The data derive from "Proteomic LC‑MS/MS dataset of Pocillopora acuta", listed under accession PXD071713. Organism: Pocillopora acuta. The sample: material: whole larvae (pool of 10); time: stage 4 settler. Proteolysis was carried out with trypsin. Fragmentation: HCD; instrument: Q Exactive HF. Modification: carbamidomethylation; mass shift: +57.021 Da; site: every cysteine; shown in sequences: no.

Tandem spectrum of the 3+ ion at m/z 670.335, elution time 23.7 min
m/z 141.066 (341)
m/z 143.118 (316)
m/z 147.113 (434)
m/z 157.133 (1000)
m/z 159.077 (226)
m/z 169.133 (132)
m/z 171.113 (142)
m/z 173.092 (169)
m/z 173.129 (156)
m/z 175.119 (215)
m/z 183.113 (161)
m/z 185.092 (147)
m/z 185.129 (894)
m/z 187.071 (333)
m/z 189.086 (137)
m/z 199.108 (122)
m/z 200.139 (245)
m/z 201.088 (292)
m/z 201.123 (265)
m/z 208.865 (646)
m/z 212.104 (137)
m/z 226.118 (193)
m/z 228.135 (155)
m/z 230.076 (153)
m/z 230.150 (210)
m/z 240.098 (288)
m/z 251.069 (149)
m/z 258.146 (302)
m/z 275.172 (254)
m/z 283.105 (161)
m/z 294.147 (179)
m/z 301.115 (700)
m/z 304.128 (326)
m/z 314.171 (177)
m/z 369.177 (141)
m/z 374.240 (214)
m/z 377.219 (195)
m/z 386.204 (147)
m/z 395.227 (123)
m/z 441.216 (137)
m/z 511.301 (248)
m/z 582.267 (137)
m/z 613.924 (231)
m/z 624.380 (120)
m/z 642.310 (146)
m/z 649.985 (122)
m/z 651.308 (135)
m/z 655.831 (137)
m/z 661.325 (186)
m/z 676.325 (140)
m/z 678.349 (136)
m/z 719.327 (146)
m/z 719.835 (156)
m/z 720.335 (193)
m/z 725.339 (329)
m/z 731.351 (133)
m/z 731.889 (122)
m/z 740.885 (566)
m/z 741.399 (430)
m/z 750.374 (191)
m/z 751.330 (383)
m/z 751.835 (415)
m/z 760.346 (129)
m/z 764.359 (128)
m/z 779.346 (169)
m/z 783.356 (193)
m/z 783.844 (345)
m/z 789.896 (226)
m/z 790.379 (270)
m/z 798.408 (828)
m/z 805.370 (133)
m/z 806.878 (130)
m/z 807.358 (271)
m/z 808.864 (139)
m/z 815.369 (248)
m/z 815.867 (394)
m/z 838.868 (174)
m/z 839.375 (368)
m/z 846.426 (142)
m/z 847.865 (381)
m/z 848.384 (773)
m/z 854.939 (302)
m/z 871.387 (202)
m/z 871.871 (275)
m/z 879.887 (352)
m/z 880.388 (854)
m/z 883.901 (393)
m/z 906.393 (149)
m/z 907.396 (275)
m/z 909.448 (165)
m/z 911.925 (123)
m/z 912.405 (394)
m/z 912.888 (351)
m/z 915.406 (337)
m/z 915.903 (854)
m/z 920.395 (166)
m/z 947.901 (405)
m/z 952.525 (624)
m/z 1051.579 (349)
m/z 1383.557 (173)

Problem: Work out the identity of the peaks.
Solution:
mz,ion
798.408,y14^2+
301.115,b3
952.525,y8
740.885,y13^2+
147.113,y1
1051.579,y9
187.071,b2
854.939,y15^2+
258.146,y2-NH3
275.172,y2
511.301,y4
159.077,a2
789.896,y14-NH3^2+
374.240,y3
377.219,y6^2+
283.105,b3-H2O
846.426,y15-NH3^2+
731.889,y13-H2O^2+
624.380,y5

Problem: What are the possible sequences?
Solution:
#1 ADNLDGEDKVAQEIHVQK: 99%

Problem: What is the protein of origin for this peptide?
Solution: Sodium/calcium exchanger membrane region domain-containing protein (pdam_00014720, A0A3M6U3W7, Pocillopora damicornis), residues 338 to 355 (shared; other genes: 1).

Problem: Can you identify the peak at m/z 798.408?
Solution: m/z 798.408 is due to y14^2+, that is, the last 14 residues (DGEDKVAQEIHVQK), charge 2+.

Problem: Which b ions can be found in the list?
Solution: b2 and b3.